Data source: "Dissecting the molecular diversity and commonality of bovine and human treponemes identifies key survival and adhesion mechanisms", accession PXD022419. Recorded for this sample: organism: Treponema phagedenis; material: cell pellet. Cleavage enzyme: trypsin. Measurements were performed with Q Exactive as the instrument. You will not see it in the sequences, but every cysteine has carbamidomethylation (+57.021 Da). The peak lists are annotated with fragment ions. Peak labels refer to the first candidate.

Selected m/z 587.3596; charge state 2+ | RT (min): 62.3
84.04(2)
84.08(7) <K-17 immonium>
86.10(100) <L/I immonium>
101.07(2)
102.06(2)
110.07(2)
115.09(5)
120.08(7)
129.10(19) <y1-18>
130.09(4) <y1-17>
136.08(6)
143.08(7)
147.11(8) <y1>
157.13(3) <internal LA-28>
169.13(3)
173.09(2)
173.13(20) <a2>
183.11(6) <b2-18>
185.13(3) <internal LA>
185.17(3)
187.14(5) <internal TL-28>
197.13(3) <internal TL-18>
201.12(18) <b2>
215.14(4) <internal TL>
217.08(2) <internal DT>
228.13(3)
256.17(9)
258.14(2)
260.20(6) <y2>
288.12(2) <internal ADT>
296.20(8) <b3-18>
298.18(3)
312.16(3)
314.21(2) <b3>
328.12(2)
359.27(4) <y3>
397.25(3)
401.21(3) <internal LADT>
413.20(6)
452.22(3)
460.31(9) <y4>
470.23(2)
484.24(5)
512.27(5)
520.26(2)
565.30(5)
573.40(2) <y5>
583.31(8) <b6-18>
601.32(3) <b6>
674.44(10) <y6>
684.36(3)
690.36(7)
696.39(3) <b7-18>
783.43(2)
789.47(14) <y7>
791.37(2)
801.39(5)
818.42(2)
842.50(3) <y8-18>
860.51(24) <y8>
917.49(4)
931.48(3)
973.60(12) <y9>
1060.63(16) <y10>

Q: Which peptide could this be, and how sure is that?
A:
* ISLADTLTVIK - 0.99

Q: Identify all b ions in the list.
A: b2, b3 and b6.

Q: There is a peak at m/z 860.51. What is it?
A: Assignment for m/z 860.51: y8, i.e. the last 8 residues (ADTLTVIK), charge 1+.

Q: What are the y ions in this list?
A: y1, y2, y3, y4, y5, y6, y7, y8, y9 and y10.